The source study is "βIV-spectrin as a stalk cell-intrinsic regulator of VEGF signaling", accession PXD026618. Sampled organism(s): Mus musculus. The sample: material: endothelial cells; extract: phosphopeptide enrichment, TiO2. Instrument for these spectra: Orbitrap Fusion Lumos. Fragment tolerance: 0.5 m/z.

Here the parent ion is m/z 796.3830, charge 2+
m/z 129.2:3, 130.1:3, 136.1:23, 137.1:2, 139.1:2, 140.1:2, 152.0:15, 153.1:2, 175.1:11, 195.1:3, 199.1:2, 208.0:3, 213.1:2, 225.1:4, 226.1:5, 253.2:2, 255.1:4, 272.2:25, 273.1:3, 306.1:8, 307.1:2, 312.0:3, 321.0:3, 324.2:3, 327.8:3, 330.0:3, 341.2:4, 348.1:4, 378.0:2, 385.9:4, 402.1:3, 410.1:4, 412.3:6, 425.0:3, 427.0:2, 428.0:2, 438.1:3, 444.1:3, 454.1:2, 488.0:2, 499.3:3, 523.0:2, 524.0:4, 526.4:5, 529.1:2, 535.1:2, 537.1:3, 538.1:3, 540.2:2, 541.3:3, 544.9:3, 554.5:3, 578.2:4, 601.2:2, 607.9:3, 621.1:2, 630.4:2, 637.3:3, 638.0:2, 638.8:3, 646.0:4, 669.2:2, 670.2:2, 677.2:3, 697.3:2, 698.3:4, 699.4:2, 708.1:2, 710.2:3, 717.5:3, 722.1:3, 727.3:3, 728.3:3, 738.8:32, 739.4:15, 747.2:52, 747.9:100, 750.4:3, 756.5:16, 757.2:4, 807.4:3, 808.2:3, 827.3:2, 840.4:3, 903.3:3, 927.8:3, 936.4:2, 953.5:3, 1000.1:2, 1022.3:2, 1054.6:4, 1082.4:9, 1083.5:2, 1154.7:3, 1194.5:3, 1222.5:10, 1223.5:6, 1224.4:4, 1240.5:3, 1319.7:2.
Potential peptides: {"RIQQQLGEEAS(ph)PR": "99%"}
Modified residues: phosphorylation on S11; Elemental formula: C62H107N22O25P; Calculated mass: 1590.7515 Da; Mass error: -0.1 ppm; Intensity explained: 39%; Bonds covered: 6 of 12; Protein match: Rho guanine nucleotide exchange factor 40 (Arhgef40, Q3UPH7); Protein positions: 949-961; Taxon: Mus musculus; Neutral mass: 1590.751 Da; Order not shown by the fragments: R1-Q3, Q5-E8, A10-S11
Annotated peaks: 747.9 is precursor-H3PO4^2+ | 272.2 is y2 | 739.4 is a6 | 175.1 is y1 | 1222.5 is b11-H3PO4 | 1082.4 is b9 | 412.3 is y4-H3PO4 | 1223.5 is b11-H3PO4 13C | 526.4 is b4 | 341.2 is y3-H3PO4 | 255.1 is y2-NH3 | 129.2 is a1 | 727.3 is y7-H3PO4 | 953.5 is b8 | 541.3 is y5-H3PO4 | 1194.5 is y10 | 840.4 is y8-H3PO4 | 637.3 is b5-NH3 | 1319.7 is b12-H3PO4 | 936.4 is b8-NH3 | 253.2 is b2-NH3 | 1083.5 is b9 13C